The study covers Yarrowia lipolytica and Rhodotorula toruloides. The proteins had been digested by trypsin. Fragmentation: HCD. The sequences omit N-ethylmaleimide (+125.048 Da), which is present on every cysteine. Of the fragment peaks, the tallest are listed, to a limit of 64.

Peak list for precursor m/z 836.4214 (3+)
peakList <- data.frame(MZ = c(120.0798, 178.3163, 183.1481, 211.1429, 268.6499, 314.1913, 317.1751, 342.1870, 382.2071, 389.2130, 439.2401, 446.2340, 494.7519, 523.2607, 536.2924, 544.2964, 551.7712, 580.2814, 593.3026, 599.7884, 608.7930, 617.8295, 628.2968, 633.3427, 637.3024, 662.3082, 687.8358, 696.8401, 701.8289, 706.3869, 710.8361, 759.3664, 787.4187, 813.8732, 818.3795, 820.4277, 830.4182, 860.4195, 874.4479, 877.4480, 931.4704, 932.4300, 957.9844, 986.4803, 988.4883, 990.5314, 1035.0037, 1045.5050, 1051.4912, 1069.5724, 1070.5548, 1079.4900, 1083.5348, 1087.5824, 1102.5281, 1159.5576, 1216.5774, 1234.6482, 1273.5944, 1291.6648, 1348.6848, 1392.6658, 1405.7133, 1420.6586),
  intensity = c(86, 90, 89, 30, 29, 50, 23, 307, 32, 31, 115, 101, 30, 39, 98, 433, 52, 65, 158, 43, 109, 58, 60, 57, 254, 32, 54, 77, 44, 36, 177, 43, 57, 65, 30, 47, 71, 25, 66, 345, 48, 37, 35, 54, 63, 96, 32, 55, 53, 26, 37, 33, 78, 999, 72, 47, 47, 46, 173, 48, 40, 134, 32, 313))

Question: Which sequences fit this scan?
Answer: RGGAPPPPGSGGGGGGGFPIGNIFGGGQK
Estimated confidence: 99%

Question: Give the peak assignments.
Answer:
mz,ion
1087.5824,y11
544.2964,y11++
877.4480,y9
1420.6586,b18
342.1870,b4
637.3024,b17++
710.8361,b18++
1273.5944,b17
593.3026,y6
1392.6658,a18
439.2401,b5
608.7930,b16++
446.2340,y5
536.2924,b6
990.5314,y10
183.1481,internal PI-CO
120.0798,immonium F
1083.5348,y25++
1102.5281,b14
830.4182,p-H2O+++
874.4479,b10
580.2814,b15++
988.4883,b12
628.2968,b17-H2O++
617.8295,y12++
633.3427,b7
787.4187,b9
1045.5050,b13
986.4803,y23++
551.7712,b14++
314.1913,a4
1291.6648,y13
931.4704,b11
1216.5774,b16
820.4277,y8
1159.5576,b15
1234.6482,y12
701.8289,b18-H2O++
599.7884,b16-H2O++
759.3664,b19++
1348.6848,y14
523.2607,b13++
1070.5548,y11-NH3
706.3869,y7
957.9844,b23++
1035.0037,y24++
1405.7133,y15
382.2071,internal PIGN
389.2130,y4
494.7519,b12++
211.1429,internal PI
268.6499,b6++
860.4195,y9-NH3
317.1751,b7++

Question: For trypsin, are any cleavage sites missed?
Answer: 1: after R1.

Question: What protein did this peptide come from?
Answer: BY PROTMAP: gi|472585379|gb|EMS22933.1| heat shock protein/chaperonin [Rhodosporidium toruloides NP11] gi|647399511|emb|CDR44349.1| RHTO0S09e02938g1_1 [Rhodosporidium toruloides] (FGENESH: predicted gene_11.224, A0A0K3CMG5, Rhodotorula toruloides), residues 57 to 85.

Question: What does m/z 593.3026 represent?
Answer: The peak at m/z 593.3026 is y6: the last 6 residues (FGGGQK), charge 1+.

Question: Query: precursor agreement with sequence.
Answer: Calculated m/z: 836.4228; error: -1.7 ppm.